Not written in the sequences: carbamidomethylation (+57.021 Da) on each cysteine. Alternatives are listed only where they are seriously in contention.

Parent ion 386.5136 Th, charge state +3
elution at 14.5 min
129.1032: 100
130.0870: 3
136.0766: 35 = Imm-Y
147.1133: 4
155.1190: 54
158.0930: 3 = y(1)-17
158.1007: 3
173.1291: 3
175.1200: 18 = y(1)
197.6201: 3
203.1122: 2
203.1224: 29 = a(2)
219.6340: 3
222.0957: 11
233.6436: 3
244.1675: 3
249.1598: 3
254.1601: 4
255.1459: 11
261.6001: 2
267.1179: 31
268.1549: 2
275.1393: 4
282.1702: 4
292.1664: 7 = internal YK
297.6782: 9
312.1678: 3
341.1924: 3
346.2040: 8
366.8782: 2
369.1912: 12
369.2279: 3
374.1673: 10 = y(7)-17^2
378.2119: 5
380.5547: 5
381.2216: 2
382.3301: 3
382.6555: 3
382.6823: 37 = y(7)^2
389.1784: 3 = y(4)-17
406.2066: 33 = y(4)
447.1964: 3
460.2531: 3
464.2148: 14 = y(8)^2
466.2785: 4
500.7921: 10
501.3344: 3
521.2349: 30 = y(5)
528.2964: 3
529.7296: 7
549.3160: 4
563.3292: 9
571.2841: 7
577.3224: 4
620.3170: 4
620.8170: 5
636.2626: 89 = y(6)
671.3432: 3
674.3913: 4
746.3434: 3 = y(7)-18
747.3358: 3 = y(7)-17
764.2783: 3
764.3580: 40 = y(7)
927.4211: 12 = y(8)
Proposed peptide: VMYKDDGSSR
Confidence in the match: firm, 99%
Also possible: none
Monoisotopic mass: 1156.5183 Da
Mass error: +0.6 ppm
Matched intensity: 49%
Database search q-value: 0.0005
From protein: Polyadenylate-binding protein (LOC113496349, A0A7E5VT50)

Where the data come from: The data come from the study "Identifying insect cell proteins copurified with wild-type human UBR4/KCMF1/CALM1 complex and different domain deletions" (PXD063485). The biological material was derived from Trichoplusia ni. Conditions of this sample: strain: High Five cells; material: purified recombinant human UBR4/KCMF1/CALM1 complex with copurified insect proteins; extract: HisTrap affinity and size-exclusion purification. The digestion used trypsin. Run on Orbitrap Exploris 480, fragmented with HCD.